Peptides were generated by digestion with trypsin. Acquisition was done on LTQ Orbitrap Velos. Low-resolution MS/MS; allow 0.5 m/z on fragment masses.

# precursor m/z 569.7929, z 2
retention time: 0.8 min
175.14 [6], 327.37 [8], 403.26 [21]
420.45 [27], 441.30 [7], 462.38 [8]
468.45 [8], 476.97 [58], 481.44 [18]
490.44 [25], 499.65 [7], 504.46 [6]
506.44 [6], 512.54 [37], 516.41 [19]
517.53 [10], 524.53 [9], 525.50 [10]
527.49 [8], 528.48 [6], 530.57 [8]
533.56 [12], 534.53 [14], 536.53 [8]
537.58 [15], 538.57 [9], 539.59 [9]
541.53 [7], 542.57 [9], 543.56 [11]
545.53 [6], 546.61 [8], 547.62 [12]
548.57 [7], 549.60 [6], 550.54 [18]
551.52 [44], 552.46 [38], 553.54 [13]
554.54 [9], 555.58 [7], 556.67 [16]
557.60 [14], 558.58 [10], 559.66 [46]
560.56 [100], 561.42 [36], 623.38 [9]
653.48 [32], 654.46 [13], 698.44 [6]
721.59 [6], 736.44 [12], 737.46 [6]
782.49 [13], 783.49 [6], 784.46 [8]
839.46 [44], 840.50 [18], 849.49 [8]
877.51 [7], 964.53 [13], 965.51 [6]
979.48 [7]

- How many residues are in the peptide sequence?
  10 residues.

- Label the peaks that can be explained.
  175.14 = y1 +R, 403.26 = y3 +LD, 516.41 = y4 +I, 653.48 = y5 +H, 327.37 = y5 2+, 782.49 = y6 +E, 839.46 = y7 +G, 420.45 = y7 2+, 476.97 = y8 2+ +L, 512.54 = y9 2+ +A, 623.38 = b6, 736.44 = b7 +I, 849.49 = b8 +L, 964.53 = b9 +D, 560.56 = p-H2O 2+, 654.46 = y5 isotope, 737.46 = b7 isotope, 783.49 = y6 isotope, 840.50 = y7 isotope, 965.51 = b9 isotope

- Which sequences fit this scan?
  {"DALGEHILDR": "99%"}

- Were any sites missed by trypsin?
  It has none.

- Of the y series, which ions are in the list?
  y1, y3, y4, y5, y6, y7, y8 and y9.

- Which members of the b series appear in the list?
  b6, b7, b8 and b9.

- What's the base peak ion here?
  Peak at m/z 560.56, assigned p-H2O 2+: the whole peptide after loss of water.